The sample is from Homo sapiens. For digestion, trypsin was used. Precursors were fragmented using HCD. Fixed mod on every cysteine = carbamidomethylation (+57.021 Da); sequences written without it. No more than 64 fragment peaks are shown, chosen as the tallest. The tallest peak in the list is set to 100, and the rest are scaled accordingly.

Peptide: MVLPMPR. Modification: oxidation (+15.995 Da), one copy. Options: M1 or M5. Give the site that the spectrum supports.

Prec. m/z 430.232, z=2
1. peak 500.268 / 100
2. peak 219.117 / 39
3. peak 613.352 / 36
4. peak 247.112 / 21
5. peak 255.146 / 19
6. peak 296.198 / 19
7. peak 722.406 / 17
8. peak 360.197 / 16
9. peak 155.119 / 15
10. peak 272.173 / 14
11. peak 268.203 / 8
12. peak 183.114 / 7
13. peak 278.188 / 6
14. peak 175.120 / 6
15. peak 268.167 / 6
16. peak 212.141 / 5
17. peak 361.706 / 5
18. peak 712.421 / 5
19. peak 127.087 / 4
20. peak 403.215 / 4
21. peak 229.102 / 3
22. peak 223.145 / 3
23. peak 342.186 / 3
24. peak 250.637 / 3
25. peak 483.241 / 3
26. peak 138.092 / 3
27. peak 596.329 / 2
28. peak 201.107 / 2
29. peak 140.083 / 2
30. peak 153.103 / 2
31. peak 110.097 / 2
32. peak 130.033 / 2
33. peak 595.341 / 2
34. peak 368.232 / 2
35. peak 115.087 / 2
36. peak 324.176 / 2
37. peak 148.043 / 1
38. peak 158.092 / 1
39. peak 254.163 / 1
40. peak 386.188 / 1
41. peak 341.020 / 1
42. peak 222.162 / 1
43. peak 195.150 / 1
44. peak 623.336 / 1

The modification is assigned to M1: M[Oxidation]VLPMPR. The assignment to M1 agrees with b(2) at 247.112, y(4) at 500.268 and y(5) at 613.352, while the assignment to M5 does not.

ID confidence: 0.99
Fragment matches: 158.092 (y(1)-NH3), 175.120 (y(1)), 183.114 (b(2)-CH4SO), 219.117 (a(2)), 229.102 (b(2)-H2O), 247.112 (b(2)), 250.637 (y(4)²⁺), 254.163 (y(2)-H2O), 255.146 (y(2)-NH3), 272.173 (y(2)), 296.198 (b(3)-CH4SO), 342.186 (b(3)-H2O), 360.197 (b(3)), 386.188 (y(3)-NH3), 403.215 (y(3)), 483.241 (y(4)-NH3), 500.268 (y(4)), 596.329 (y(5)-NH3), 613.352 (y(5)), 712.421 (y(6))